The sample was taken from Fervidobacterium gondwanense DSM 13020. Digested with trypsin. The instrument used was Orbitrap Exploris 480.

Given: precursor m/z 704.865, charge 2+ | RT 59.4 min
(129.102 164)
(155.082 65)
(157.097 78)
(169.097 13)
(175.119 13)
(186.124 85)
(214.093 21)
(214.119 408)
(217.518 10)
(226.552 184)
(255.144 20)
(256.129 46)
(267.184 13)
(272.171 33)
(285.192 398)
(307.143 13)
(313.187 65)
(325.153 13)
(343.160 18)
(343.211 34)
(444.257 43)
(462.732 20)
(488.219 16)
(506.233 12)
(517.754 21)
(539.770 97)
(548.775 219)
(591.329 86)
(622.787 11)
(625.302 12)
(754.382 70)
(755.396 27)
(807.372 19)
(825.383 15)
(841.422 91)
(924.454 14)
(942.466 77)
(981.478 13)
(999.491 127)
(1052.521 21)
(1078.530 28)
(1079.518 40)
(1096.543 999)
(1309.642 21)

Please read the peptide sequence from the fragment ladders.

Precursor neutral mass is 1407.715 Da (m/z 704.865, charge state 2+).

Stepping through the y ions from the C-terminus, beginning from water plus a proton (19.018):
y1 175.119: +156.101 = R
y2 272.171: +97.052 = P
y3 343.211: +71.040 = A
y4 444.257: +101.046 = T
y5 591.329: +147.072 = F
y6 754.382: +163.053 = Y
y7 841.422: +87.040 = S
y8 942.466: +101.044 = T
y9 999.491: +57.025 = G
y10 1096.543: +97.052 = P
Delta (MH+ - last y): 312.18 = a gap, not read here

The b series is read from the N-terminus and starts from a proton (1.007):
b 157.097: +156.090 = a gap that could be R, or G + V
b 214.119: +57.022 = G
b 313.187: +99.068 = V

So far the sequence reads [156.090]GVPGTSYFTAPR, with masses in place of the unread parts.

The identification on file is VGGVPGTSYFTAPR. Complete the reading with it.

VG weighs 156.090, for the gap of 156.090.
Whole peptide: calculated 1407.715 Da, measured 1407.715.

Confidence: almost certain
Fragment matches: {"a2": 129.102, "internal-PG": 155.082, "b2": 157.097, "internal-AP": 169.097, "y1": 175.119, "a3": 186.124, "b3": 214.119, "y2-NH3": 255.144, "internal-PGT": 256.129, "y2": 272.171, "a4": 285.192, "b4": 313.187, "internal-PGTS": 343.160, "y3": 343.211, "y4": 444.257, "y8-H2O^2": 462.732, "y10-H2O^2": 539.770, "y10^2": 548.775, "y5": 591.329, "y6": 754.382, "y7": 841.422, "y8-H2O": 924.454, "y8": 942.466, "y9-H2O": 981.478, "y9": 999.491, "y10-H2O": 1078.530, "y10-NH3": 1079.518, "y10": 1096.543}